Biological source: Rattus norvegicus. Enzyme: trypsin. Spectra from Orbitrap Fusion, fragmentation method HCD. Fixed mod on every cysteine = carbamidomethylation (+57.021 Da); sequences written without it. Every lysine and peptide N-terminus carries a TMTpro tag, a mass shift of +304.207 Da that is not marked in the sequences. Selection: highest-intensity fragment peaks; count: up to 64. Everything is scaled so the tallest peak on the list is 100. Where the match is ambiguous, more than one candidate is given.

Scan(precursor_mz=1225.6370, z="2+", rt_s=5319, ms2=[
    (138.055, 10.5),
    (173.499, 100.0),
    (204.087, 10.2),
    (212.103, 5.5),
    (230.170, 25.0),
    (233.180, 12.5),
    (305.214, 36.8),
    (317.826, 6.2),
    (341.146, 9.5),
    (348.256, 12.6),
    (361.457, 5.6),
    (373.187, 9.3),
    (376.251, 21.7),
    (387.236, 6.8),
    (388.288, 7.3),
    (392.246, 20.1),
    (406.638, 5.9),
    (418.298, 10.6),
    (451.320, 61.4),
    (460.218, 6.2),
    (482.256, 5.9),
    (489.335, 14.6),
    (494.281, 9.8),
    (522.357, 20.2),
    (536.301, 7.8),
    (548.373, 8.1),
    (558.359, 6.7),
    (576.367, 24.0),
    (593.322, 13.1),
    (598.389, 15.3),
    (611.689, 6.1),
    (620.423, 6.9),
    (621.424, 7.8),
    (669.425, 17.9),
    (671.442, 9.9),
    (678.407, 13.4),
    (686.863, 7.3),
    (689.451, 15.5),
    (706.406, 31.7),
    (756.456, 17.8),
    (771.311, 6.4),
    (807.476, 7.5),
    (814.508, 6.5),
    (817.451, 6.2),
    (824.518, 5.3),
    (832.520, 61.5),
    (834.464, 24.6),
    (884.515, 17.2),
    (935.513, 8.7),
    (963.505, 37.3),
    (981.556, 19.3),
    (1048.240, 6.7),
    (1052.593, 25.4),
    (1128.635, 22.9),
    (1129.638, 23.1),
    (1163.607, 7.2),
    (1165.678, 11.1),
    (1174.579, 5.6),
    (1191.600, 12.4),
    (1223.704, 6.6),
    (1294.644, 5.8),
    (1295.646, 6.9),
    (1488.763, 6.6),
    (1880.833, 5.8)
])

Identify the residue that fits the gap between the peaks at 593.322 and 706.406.
Between the peaks lies a gap of 113.084, matching leucine or isoleucine (L/I), for which the residue mass is 113.084.

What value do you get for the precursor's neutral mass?
M = (m/z − 1.00728) × 2 = 2449.259 Da.

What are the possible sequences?
SGSGLQEPMMPFGASAFK - very high, 99%

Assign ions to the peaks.
305.214: cleaved tag; 373.187: internal PFGA; 392.246: b1; 451.320: y1; 460.218: internal PFGAS; 536.301: b3; 593.322: b4; 598.389: y2; 669.425: y3; 678.407: a5; 686.863: y10-18(2+); 706.406: b5; 756.456: y4; 834.464: b6; 884.515: y6; 935.513: a7; 963.505: b7; 1128.635: y8; 1129.638: y8+i; 1163.607: a9; 1174.579: b9-17; 1191.600: b9

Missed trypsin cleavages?
None were missed.

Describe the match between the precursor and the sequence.
The calculated m/z comes out at 1225.6388, for an error of -1.5 ppm.

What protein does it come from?
Serine/threonine-protein kinase PAK 5 (Pak5, D4A280), residues 288 to 305.

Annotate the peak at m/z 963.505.
The signal at m/z 963.505 is annotated b7: the first 7 residues (SGSGLQE), charge 1+.